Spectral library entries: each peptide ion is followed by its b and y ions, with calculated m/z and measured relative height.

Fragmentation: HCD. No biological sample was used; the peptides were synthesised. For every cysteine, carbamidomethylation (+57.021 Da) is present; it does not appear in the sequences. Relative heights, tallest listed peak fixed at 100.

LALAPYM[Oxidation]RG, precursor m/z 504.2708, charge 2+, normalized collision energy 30
639.292[100] y5
185.128[62] b2
320.150[60] y5^2
298.213[46] b3
710.329[36] y6
823.413[22] y7
355.668[10] y6^2
894.450[9] y8
369.250[8] b4
542.239[7] y4
379.176[2] y3
412.210[1] y7^2

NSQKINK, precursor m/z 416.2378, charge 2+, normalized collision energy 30
359.216[100] y6^2
261.156[72] y2
147.113[66] y1
717.425[64] y6
374.240[53] y3
502.335[52] y4
630.393[45] y5
202.082[32] b2
571.320[26] b5
330.141[20] b3
685.363[14] b6
458.236[8] b4
315.700[3] y5^2

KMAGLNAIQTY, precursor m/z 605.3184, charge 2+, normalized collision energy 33
182.081[100] y1
283.129[96] y2
686.365[64] b7
799.449[43] b8
927.508[21] b9
615.328[20] b6
343.686[18] b7^2
501.285[17] b5
411.187[8] y3
331.180[7] b3
308.168[6] b6^2
260.143[4] b2
514.781[4] b10^2
1028.556[4] b10
388.201[3] b4
400.228[3] b8^2
464.258[1] b9^2

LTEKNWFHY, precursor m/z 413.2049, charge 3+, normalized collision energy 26
562.762[100] y8^2
766.331[19] y5
447.716[17] y6^2
319.140[16] y2
512.238[16] y7^2
894.426[12] y6
182.081[9] y1
652.288[8] y4
466.208[7] y3
215.139[3] b2